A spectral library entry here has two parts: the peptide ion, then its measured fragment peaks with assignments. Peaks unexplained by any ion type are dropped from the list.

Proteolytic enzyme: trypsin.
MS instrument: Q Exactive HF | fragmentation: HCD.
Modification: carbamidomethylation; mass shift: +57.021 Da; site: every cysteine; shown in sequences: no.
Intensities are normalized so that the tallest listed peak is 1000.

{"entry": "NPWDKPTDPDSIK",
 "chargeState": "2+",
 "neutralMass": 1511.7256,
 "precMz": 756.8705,
 "data": [[559.308,1000,"y5"],[872.435,659,"y8"],[129.102,431,"y1-H2O"],[1115.556,310,"y10"],[159.092,300,"imm(W)"],[147.113,293,"y1"],[699.850,228,"y12(2+)"],[1000.532,218,"y9"],[347.229,205,"y3"],[130.086,203,"y1-NH3"],[954.431,199,"b8"],[398.182,182,"b3"],[513.208,174,"b4"],[184.108,129,"a2"],[399.166,117,"int. PWD"],[212.103,112,"b2"],[300.119,112,"int. PDS"],[381.156,107,"b3-NH3"],[496.183,99,"b4-NH3"],[527.260,94,"int. PWDK"],[213.087,92,"int. DP"],[195.076,92,"b2-NH3"],[260.196,87,"y2"],[1301.631,78,"y11"],[256.145,76,"int. PW-CO"],[284.139,74,"int. PW"],[854.424,74,"y8-H2O"],[747.865,70,"p-H2O(2+)"],[282.108,69,"int. PDS-H2O"],[641.304,65,"b5"],[314.135,58,"int. PTD"],[936.416,58,"b8-H2O"],[775.381,56,"y7"],[541.297,51,"y5-H2O"],[244.130,48,"int. DK"],[651.320,45,"y11(2+)"],[430.207,44,"int. WDK"],[500.769,42,"y9(2+)"]]}
Confidence: 99%

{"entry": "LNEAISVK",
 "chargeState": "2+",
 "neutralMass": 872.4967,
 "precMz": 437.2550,
 "data": [[760.420,1000,"y7"],[333.213,914,"y3"],[646.377,748,"y6"],[446.297,538,"y4"],[183.113,526,"int. IS-H2O"],[517.334,521,"y5"],[147.113,520,"y1"],[228.134,445,"b2"],[211.107,381,"b2-NH3"],[743.393,372,"y7-NH3"],[130.086,310,"y1-NH3"],[244.093,292,"int. NE"],[129.102,290,"y1-H2O"],[315.130,274,"int. NEA"],[246.181,262,"y2"],[340.150,191,"b3-NH3"],[628.366,138,"y6-H2O"],[200.139,135,"a2"],[411.187,129,"b4-NH3"],[428.214,82,"b4"],[226.082,78,"int. NE-H2O"],[357.177,76,"b3"],[254.150,71,"int. AIS-H2O"],[201.087,70,"int. EA"],[216.098,69,"int. NE-CO"],[401.203,66,"int. EAIS"],[272.160,65,"int. AIS"],[228.170,56,"y2-H2O"],[201.123,56,"int. IS"],[428.286,48,"y4-H2O"],[314.170,47,"int. EAI"],[742.411,44,"y7-H2O"]]}
Confidence: 99%